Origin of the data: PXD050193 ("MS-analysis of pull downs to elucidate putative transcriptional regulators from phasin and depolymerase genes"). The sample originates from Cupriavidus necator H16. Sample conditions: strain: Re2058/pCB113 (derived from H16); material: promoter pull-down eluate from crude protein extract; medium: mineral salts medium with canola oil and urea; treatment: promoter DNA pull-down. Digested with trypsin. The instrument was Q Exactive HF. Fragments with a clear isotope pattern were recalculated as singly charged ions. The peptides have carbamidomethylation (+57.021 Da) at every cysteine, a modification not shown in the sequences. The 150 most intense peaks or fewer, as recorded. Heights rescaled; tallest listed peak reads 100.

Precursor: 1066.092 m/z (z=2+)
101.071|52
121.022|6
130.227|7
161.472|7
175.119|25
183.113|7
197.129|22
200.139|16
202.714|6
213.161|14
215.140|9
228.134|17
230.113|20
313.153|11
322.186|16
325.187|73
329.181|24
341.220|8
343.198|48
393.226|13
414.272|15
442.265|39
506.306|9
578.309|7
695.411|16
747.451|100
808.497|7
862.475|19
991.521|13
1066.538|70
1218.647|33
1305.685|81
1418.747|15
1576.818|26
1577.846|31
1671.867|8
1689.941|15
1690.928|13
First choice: ITQVLGTISGGLEN(+0.98)GALLAFR (99%)
Formula: C95H159N25O30
Calculated mass: 2130.1685 Da
Intensity explained: 81%
Bonds covered: 14 of 20
Precursor neutral mass: 2130.169 Da
Residues the ladder does not order: I1-T2, G6-T7, G10-L12, G15-L17
Peak identities: imm Q 101.07 | y1 175.12 | b2-H2O 197.13 | int QV-CO 200.14 | int VL 213.16 | b2 215.14 | int QV 228.13 | int TQ 230.11 | y2 322.19 | b3-H2O 325.19 | int TQV 329.18 | int QVL 341.22 | b3 343.20 | y3 393.23 | a4 414.27 | b4 442.27 | y4 506.31 | b7-H2O 695.41 | y7 747.45 | b8-H2O 808.50 | y8 862.48 | y9 991.52 | y12 1218.65 | y13 1305.69 | y14 1418.75 | y16 1576.82 | y17 1689.94